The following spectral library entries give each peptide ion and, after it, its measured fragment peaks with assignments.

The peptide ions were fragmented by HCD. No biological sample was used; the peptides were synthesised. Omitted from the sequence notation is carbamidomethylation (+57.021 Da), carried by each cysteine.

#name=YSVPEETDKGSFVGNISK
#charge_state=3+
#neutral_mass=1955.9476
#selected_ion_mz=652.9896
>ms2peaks
1) 110.071, 6%
2) 119.049, 5%
3) 120.081, 14% <immonium F>
4) 129.102, 40% <y1-H2O>
5) 130.087, 11% <y1-NH3>
6) 136.076, 100% <immonium Y>
7) 147.113, 18% <y1>
8) 157.134, 4%
9) 159.113, 9%
10) 169.134, 3% <internal VP-CO>
11) 172.072, 4% <internal GN>
12) 175.119, 5%
13) 178.086, 13%
14) 183.149, 3%
15) 197.128, 5% <internal VP>
16) 198.124, 3%
17) 199.072, 3% <internal TD-H2O>
18) 199.108, 34% <internal PE-CO>
19) 200.139, 3%
20) 201.123, 3% <internal IS>
21) 207.112, 3%
22) 215.139, 9%
23) 216.066, 11%
24) 216.134, 12% <y2-H2O>
25) 217.083, 5% <internal TD>
26) 223.108, 47% <a2>
27) 226.119, 6%
28) 227.102, 46% <internal PE>
29) 231.097, 3% <internal ET>
30) 233.092, 48% <b2-H2O>
31) 234.145, 50% <y2>
32) 240.135, 3%
33) 241.081, 4% <internal EE-H2O>
34) 244.129, 6% <internal DK>
35) 251.103, 39% <b2>
36) 259.092, 5% <internal EE>
37) 271.141, 5% <internal VGN>
38) 274.120, 4%
39) 285.155, 4% <internal GNI>
40) 332.160, 12% <b3-H2O>
41) 347.228, 10% <y3>
42) 356.145, 26% <internal PEE>
43) 391.199, 4% <internal GSFV>
44) 439.181, 3%
45) 457.193, 8% <internal PEET>
46) 461.272, 6% <y4>
47) 482.225, 4%
48) 501.270, 3% <y5-NH3>
49) 518.294, 31% <y5>
50) 531.757, 6%
51) 536.601, 5% <y15^3>
52) 554.209, 6%
53) 572.218, 21% <internal PEETD>
54) 573.229, 3%
55) 589.252, 3%
56) 591.847, 3%
57) 600.363, 6%
58) 608.781, 3%
59) 617.364, 17% <y6>
60) 622.775, 4%
61) 626.850, 3%
62) 631.284, 7%
63) 634.323, 3%
64) 640.370, 3%
65) 648.382, 10%
66) 648.883, 27%
67) 658.320, 3%
68) 673.336, 3%
69) 673.837, 4%
70) 682.346, 5% <y13-H2O^2>
71) 691.352, 7% <y13^2>
72) 700.311, 8% <internal PEETDK>
73) 739.329, 4%
74) 746.868, 5% <y14-H2O^2>
75) 747.345, 4%
76) 748.926, 3%
77) 755.874, 9% <y14^2>
78) 757.337, 5%
79) 764.434, 8% <y7>
80) 795.389, 4% <y15-H2O^2>
81) 804.401, 23% <y15^2>
82) 835.445, 4%
83) 844.360, 5%
84) 851.463, 7% <y8>
85) 856.962, 3%
86) 890.465, 3% <y9-H2O>
87) 891.457, 3% <y9-NH3>
88) 906.433, 3%
89) 908.482, 26% <y9>
90) 991.440, 6%
91) 1019.535, 3%
92) 1035.475, 3%
93) 1036.584, 13% <y10>
94) 1090.510, 6%
95) 1147.521, 5%
96) 1151.606, 6% <y11>
97) 1252.638, 8%
98) 1261.566, 8%
99) 1381.691, 4% <y13>
100) 1510.723, 3%
END
ID confidence: 99%